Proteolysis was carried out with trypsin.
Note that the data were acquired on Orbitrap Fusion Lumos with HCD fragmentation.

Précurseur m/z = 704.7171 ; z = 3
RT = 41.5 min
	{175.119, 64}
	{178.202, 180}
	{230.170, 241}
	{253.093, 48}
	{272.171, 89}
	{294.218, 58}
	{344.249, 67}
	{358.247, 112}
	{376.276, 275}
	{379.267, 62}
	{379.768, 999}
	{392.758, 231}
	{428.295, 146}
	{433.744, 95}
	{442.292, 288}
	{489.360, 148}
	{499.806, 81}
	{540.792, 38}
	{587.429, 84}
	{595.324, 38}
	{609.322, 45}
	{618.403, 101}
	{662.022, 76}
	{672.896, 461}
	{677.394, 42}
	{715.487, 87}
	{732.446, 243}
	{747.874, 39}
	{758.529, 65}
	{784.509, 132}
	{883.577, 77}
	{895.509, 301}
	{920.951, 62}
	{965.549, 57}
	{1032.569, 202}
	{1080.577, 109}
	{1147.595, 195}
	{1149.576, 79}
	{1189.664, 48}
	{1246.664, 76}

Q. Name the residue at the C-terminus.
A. Lysine (K)

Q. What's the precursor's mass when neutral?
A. 2111.129 Da, found by subtracting 1.00728 from the m/z and multiplying the difference by 3.

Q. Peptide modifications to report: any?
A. Modified: yes (a TMT 6/10/11-plex tag on the N-terminus, a TMT 6/10/11-plex tag on K1, trioxidation on C3 and a TMT 6/10/11-plex tag on K11).

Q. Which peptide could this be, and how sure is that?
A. [+229.1629]-K[+229.1629]QC[+47.9847]VDHYNEIK[+229.1629] - fairly confident, 90%

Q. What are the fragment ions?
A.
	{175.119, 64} unassigned
	{178.202, 180} unassigned
	{230.170, 241} cleaved tag
	{253.093, 48} unassigned
	{272.171, 89} unassigned
	{294.218, 58} b1^2
	{344.249, 67} unassigned
	{358.247, 112} b2^2
	{376.276, 275} y1
	{379.267, 62} unassigned
	{379.768, 999} unassigned
	{392.758, 231} unassigned
	{428.295, 146} unassigned
	{433.744, 95} b3^2
	{442.292, 288} unassigned
	{489.360, 148} y2
	{499.806, 81} unassigned
	{540.792, 38} b5^2
	{587.429, 84} b1
	{595.324, 38} unassigned
	{609.322, 45} b6^2
	{618.403, 101} y3
	{662.022, 76} unassigned
	{672.896, 461} unassigned
	{677.394, 42} unassigned
	{715.487, 87} b2
	{732.446, 243} y4
	{747.874, 39} b8^2
	{758.529, 65} unassigned
	{784.509, 132} unassigned
	{883.577, 77} unassigned
	{895.509, 301} y5
	{920.951, 62} unassigned
	{965.549, 57} b4
	{1032.569, 202} y6
	{1080.577, 109} b5
	{1147.595, 195} y7
	{1149.576, 79} unassigned
	{1189.664, 48} unassigned
	{1246.664, 76} y8

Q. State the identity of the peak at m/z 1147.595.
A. It is y7 at m/z 1147.595: the last 7 residues (DHYNEIK), charge 1+.